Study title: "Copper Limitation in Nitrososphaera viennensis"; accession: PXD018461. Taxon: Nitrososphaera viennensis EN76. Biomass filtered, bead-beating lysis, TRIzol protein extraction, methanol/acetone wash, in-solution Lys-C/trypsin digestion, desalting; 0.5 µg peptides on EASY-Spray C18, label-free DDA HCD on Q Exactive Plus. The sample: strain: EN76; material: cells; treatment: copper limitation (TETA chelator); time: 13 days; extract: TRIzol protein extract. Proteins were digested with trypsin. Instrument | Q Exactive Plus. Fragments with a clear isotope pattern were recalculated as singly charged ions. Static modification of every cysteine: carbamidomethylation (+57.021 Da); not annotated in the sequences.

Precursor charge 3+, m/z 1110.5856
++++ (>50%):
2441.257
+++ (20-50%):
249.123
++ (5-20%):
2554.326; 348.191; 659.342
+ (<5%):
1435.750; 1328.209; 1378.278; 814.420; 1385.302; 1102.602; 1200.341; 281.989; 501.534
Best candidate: TFVIDTVIPSLTEYEDVLITREESKIYR, 60% / another sequence or form, 40%
Neutral mass: 3328.735 Da
Matched peaks: 2441.257 y20 | 249.123 b2 | 2554.326 y21 | 348.191 b3 | 659.342 b6-18